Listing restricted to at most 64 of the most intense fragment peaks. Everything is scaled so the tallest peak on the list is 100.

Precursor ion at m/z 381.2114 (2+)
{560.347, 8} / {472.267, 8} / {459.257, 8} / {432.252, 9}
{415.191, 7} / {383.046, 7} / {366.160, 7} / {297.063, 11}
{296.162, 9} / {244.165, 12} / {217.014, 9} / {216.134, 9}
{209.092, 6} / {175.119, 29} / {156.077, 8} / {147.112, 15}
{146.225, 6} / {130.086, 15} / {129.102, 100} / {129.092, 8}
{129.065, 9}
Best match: KSNPTSK, probability 55%; KSSQSPK, probability 5%
Fragment matches (first sequence): 129.102 is y(1)-H2O | 130.086 is y(1)-NH3 | 147.112 is y(1) | 216.134 is b(2) | 432.252 is y(4)

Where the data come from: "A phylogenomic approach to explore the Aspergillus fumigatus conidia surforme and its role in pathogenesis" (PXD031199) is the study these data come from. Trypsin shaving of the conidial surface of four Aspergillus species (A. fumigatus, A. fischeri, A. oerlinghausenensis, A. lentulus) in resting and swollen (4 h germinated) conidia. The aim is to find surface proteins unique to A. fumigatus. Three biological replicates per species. Sample conditions: material: conidial surface peptides (trypsin shaving); medium: potato dextrose agar. The proteins were cleaved with trypsin. Source instrument: Q Exactive HF.